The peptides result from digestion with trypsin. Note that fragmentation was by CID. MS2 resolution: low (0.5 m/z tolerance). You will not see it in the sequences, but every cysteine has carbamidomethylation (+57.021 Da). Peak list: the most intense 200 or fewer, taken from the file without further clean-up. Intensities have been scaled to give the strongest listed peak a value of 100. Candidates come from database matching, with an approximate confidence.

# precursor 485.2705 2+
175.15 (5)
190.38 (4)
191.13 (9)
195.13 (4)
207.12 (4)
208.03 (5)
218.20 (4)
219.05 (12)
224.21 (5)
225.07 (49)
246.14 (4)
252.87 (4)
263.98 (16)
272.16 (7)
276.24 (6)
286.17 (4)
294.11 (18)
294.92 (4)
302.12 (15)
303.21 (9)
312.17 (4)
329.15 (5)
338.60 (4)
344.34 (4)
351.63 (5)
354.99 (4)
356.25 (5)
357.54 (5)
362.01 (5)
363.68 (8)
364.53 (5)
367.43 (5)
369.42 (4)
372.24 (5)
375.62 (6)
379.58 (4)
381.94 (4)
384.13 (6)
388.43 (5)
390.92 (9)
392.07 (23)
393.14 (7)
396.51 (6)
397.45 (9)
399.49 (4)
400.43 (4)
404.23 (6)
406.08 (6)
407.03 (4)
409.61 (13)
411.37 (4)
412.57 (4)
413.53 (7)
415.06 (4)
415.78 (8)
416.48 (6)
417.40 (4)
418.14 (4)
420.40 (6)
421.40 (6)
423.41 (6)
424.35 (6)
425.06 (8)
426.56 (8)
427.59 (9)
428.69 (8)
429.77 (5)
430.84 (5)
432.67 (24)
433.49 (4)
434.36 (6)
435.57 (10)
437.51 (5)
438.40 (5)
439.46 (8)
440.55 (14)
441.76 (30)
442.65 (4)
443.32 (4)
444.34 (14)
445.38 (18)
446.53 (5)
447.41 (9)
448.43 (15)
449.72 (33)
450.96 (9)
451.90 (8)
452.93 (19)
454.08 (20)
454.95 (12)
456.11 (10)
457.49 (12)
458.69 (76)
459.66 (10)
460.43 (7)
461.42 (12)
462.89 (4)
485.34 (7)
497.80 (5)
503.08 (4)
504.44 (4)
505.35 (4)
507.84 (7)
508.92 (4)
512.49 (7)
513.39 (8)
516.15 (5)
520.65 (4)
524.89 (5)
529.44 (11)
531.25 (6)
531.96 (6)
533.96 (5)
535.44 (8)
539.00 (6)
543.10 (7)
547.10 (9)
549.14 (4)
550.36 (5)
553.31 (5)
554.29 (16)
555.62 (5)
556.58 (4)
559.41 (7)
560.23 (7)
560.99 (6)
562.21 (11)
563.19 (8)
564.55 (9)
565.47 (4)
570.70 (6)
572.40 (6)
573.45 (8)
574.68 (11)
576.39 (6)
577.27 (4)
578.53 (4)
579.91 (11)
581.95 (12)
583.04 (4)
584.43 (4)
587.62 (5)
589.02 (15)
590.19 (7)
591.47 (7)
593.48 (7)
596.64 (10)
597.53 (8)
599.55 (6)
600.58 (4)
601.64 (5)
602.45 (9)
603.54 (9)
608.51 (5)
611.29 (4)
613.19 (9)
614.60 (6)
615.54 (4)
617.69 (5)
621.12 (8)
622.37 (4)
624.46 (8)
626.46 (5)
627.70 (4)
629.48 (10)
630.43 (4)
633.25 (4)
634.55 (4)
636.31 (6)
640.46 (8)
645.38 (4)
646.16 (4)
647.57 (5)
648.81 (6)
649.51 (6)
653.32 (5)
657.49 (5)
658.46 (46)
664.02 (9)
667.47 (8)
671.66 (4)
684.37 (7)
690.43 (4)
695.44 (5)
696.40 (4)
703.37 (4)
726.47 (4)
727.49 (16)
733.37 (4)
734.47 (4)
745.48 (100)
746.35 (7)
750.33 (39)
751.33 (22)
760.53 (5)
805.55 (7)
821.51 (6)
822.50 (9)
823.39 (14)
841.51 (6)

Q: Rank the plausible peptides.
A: SHSELLK(+27.99)K
Assignment confidence: probable

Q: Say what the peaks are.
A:
- 207.12: b2-H2O
- 225.07: b2
- 294.11: b3-H2O
- 303.21: y2
- 312.17: b3
- 441.76: y7^2+
- 529.44: y4
- 554.29: b5
- 640.46: y5-H2O
- 658.46: y5
- 727.49: y6-H2O
- 745.48: y6
- 746.35: y6 isotope
- 823.39: b7

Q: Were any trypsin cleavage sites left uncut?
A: None were missed.

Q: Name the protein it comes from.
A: Voltage-dependent calcium channel gamma-3 subunit (Cacng3, Q9JJV5, Mus musculus), residues 211 to 218 (other genes whose proteins hold it: 1).

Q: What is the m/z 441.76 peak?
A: m/z 441.76 is assigned as y7^2+, that is, the last 7 residues (HSELLKK), charge 2+.

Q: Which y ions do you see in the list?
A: y2, y4, y5, y6 and y7.